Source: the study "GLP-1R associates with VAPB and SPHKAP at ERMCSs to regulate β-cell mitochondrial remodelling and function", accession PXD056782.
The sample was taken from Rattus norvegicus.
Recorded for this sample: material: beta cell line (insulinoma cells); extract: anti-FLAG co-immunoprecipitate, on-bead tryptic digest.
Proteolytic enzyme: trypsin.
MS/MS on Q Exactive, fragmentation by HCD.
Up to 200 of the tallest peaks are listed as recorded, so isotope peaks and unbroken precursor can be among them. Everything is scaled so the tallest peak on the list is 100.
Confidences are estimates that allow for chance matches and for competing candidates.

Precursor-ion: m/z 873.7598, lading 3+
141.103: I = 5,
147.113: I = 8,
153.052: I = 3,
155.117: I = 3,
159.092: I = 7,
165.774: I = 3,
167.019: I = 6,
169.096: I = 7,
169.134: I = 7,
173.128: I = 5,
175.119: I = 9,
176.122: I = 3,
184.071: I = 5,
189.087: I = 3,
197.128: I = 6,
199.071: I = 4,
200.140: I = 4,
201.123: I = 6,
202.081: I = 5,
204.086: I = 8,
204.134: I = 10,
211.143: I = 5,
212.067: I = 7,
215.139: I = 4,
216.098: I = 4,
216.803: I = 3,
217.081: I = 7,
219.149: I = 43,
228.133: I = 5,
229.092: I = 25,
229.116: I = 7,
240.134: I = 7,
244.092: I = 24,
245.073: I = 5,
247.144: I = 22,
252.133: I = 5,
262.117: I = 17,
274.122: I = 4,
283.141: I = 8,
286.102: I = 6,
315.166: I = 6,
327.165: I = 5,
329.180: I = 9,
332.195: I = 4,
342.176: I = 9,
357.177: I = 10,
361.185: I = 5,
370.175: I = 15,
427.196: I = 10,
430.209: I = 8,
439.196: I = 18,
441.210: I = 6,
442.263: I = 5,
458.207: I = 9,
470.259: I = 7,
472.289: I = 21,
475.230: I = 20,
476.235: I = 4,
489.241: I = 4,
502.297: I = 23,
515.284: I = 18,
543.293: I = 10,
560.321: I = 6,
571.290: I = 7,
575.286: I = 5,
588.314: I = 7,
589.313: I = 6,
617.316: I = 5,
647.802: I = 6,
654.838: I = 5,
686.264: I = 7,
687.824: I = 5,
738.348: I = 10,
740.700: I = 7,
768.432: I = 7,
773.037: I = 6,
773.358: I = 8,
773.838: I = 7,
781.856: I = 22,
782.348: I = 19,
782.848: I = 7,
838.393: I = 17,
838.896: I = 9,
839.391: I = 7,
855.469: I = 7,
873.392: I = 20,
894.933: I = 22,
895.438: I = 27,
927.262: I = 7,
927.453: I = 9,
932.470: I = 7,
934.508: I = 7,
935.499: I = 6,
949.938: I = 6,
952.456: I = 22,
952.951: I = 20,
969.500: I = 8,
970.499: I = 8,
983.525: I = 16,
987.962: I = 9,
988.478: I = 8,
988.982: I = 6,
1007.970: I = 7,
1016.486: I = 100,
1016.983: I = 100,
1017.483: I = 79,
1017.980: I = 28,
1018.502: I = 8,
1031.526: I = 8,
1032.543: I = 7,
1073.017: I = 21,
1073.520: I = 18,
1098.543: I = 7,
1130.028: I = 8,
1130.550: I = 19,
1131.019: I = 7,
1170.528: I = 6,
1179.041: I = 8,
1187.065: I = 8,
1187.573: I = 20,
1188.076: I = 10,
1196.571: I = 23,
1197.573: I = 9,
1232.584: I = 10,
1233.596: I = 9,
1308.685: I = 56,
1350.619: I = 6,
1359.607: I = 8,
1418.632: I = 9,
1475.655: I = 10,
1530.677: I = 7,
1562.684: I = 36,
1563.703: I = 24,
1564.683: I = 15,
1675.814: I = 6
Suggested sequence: VFNNIGADLLSGGESENREDGLQGK, probability 0.99
Modifications: none
Elemental formula: C109H175N33O42
Calculated mass: 2618.2572 Da
Share of listed intensity explained: 60%
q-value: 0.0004
Source protein: SCY1-like protein 2 (Scyl2, A0A0G2JVC2)
Order not shown by the fragments: V1-F2, G13-E14, S15-E19, G21-L22
What each peak is: 147.113 is y1 | 173.128 is int LS-CO | 184.071 is int SGG-H2O | 189.087 is int ES-CO | 199.071 is int ES-H2O | 200.140 is int NI-CO | 201.123 is int LS | 202.081 is int SGG | 204.134 is y2 | 216.098 is int EN-CO | 217.081 is int ES | 219.149 is a2 | 228.133 is int NI | 229.092 is int NN | 229.116 is int DL | 244.092 is int EN | 247.144 is b2 | 262.117 is int FN | 315.166 is y3-NH3 | 332.195 is y3 | 342.176 is int NNI | 357.177 is int IGAD | 361.185 is b3 | 458.207 is b4-NH3 | 475.230 is b4 | 476.235 is b4 13C | 489.241 is int FNNI | 502.297 is y5 | 560.321 is a5 | 571.290 is b5-NH3 | 588.314 is b5 | 589.313 is b5 13C | 617.316 is y6 | 738.348 is y14++ | 781.856 is y15++ | 838.393 is y16++ | 838.896 is y16++ 13C | 839.391 is y16++ 13C2 | 894.933 is y17++ | 895.438 is y17++ 13C | 927.453 is b9-NH3 | 952.456 is y18++ | 952.951 is y18++ 13C | 987.962 is y19++ | 1007.970 is y20-NH3++ | 1016.486 is y20++ | 1016.983 is y20++ 13C | 1017.483 is y20++ 13C2 | 1017.980 is y20++ 13C3 | 1073.017 is y21++ | 1073.520 is y21++ 13C | 1130.028 is y22++ | 1187.065 is y23++ | 1187.573 is y23++ 13C | 1188.076 is y23++ 13C2 | 1232.584 is y11 | 1233.596 is y11 13C | 1418.632 is y13 | 1475.655 is y14 | 1562.684 is y15 | 1675.814 is y16